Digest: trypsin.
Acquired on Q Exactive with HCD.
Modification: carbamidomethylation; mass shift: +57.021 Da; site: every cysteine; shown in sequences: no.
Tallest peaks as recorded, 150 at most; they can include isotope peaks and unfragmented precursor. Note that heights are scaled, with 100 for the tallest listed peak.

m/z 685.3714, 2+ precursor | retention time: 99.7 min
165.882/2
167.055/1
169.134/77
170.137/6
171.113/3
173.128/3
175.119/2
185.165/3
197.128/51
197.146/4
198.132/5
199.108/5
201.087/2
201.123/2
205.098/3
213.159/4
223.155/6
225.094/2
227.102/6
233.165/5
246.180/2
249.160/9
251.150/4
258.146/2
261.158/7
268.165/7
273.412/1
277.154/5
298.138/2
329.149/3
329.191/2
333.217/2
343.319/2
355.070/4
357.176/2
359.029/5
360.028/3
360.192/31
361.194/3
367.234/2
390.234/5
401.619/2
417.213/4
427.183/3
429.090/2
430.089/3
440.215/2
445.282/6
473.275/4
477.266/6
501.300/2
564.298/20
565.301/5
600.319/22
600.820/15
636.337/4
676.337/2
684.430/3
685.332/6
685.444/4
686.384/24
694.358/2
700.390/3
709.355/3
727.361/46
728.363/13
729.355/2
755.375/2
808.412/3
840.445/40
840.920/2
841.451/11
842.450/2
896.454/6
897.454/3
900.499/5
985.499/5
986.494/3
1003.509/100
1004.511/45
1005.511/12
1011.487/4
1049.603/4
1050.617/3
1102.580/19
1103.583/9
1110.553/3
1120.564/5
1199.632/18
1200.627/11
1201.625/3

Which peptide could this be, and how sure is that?
* GIPVYIYSSGSVK (confidence 0.99)

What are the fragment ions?
  169.134 int PV-CO
  170.137 int PV-CO M+1
  171.113 b2
  197.128 int PV
  198.132 int PV M+1
  246.180 y2
  249.160 int YI-CO
  268.165 b3
  277.154 int YI
  333.217 y3
  360.192 int PVY
  361.194 int PVY M+1
  367.234 b4
  390.234 y4
  440.215 int YIY
  473.275 int IPVY
  477.266 y5
  564.298 y6
  565.301 y6 M+1
  600.319 y11++
  600.820 y11++ M+1
  636.337 int PVYIY
  709.355 y7-H2O
  727.361 y7
  728.363 y7 M+1
  840.445 y8
  841.451 y8 M+1
  842.450 y8 M+2
  985.499 y9-H2O
  986.494 y9-H2O M+1
  1003.509 y9
  1004.511 y9 M+1
  1005.511 y9 M+2
  1102.580 y10
  1103.583 y10 M+1
  1199.632 y11
  1200.627 y11 M+1
  1201.625 y11 M+2

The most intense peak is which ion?
m/z 1003.509 represents y9, namely the last 9 residues (YIYSSGSVK), charge 1+.

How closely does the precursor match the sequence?
That is an error of -0.5 ppm, since the calculated m/z is 685.3717.

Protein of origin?
Enolase-phosphatase E1 (mtnC, O67786), residues 117 to 129.